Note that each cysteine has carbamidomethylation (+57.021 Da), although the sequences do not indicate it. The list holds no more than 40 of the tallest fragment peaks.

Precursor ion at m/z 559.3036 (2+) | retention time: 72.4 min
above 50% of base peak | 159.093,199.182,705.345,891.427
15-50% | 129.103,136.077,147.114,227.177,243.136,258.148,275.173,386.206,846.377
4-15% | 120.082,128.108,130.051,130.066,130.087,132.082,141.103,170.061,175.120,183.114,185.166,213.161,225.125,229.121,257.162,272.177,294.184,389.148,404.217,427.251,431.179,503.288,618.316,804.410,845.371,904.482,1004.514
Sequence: ILWSDVEQK
How sure: almost certain
Mods: none
Elemental formula: C51H80N12O16
Theoretical neutral mass: 1116.5815 Da
Precursor error: +9.9 ppm
Matched intensity: 67%
Bond coverage: 8 of 8
Order not fixed by the main ion series: none
Peaks accounted for: 147.114 [y1] | 275.173 [y2] | 404.217 [y3] | 503.288 [y4] | 618.316 [y5] | 705.345 [y6] | 891.427 [y7] | 1004.514 [y8] | 227.177 [b2] | 129.103 [y1-18] | 130.087 [y1-17] | 257.162 [y2-18] | 258.148 [y2-17] | 386.206 [y3-18] | 199.182 [a2] | 229.121 [internal VE] | 389.148 [internal WSD] | 431.179 [internal SDVE] | 159.093 [immonium W]

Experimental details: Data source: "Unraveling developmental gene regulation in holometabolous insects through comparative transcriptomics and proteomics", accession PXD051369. Origin (species): Bombyx mori. The proteins were cleaved with trypsin. Fragmentation: HCD; instrument: Orbitrap Exploris 480.